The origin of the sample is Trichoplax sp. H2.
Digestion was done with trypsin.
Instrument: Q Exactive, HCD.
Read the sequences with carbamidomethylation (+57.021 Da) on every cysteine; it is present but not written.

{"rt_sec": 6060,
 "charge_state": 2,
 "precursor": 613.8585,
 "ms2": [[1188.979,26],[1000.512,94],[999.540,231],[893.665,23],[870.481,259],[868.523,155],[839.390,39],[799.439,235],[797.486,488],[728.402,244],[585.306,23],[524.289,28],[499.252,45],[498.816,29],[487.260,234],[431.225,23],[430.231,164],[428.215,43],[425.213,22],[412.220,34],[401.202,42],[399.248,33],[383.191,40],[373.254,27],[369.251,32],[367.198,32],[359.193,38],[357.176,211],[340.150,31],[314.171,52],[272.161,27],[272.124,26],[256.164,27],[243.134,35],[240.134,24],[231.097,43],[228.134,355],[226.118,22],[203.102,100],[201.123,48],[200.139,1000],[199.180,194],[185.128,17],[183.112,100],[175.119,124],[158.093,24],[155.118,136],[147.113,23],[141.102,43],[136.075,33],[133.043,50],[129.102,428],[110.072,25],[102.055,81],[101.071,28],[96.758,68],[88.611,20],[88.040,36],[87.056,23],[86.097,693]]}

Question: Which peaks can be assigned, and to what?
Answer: 175.119 is y1, 373.254 is y3, 797.486 is y7, 399.248 is y7^2+, 868.523 is y8, 498.816 is y9^2+, 231.097 is b2, 359.193 is b3, 430.231 is b4, 158.093 is y1-NH3, 412.220 is b4-H2O, 203.102 is a2, 314.171 is internal-DVV, 86.097 is imm(L/I), 88.040 is imm(D), 102.055 is imm(E)

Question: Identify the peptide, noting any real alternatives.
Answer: TEKAPVIDVVR
Assignment confidence: 99%
Likely co-fragmented peptide: NIEAAIQPNTR, charge 2, m/z 613.83; its peaks: 228.134 is b2, 357.176 is b3, 428.215 is b4, 487.260 is y4, 499.252 is b5, 728.402 is y6, 799.439 is y7, 870.481 is y8